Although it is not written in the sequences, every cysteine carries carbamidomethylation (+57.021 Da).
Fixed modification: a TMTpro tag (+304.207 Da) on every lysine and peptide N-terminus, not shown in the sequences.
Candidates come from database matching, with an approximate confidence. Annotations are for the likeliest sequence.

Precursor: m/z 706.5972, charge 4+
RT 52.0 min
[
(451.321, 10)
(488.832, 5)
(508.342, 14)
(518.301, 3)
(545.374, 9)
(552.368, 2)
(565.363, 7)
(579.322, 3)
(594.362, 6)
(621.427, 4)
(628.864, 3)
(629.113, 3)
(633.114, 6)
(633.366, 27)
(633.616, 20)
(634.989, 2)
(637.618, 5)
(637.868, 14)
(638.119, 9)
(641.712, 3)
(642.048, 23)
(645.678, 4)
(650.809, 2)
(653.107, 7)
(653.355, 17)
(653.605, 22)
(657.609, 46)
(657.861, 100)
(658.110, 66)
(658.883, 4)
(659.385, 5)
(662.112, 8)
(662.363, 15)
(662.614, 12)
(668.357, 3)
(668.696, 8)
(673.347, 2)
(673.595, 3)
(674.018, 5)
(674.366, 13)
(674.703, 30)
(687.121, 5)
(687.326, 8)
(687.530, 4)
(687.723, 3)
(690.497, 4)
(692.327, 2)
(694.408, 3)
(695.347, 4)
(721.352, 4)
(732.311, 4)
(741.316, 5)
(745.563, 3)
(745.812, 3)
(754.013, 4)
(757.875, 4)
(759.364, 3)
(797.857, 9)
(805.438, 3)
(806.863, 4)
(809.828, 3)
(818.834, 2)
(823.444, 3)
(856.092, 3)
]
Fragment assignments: 451.321 (y1 +K) | 565.363 (y2 +N) | 694.408 (y3 +E) | 823.444 (y4 +E) | 818.834 (y10(2+)) | 594.362 (b4(2+)) | 658.883 (b5(2+) +E) | 518.301 (b7(3+) +VH) | 805.438 (y4-H2O) | 809.828 (y10-H2O(2+)) | 488.832 (b3-H3PO4(2+)) | 545.374 (b4-H3PO4(2+)) | 659.385 (b5(2+) 13C)
Interpretation: RKT[Phospho]IEVHS[Phospho]NS[Phospho]EENK - 90%
Calculated mass: 2822.3588 Da | Cleavages seen: 7 of 13 | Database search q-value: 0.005 | Measured neutral mass: 2822.360 Da

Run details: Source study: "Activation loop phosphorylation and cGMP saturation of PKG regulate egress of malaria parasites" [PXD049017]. The sample derives from Plasmodium falciparum 3D7. Conditions of this sample: strain: 3D7; material: schizonts; treatment: compound 2 for 2 h then washout for 15 min; extract: phosphopeptides (SMOAC TiO2 and Fe-NTA), high pH reversed-phase fraction; tmt mix: PKG-GFP control, pkg T695A and pkg T695E lines (rapamycin treated), 3 biological x 2 technical replicates; fraction: 4. The proteins underwent trypsin digestion. Acquired on Orbitrap Eclipse with CID.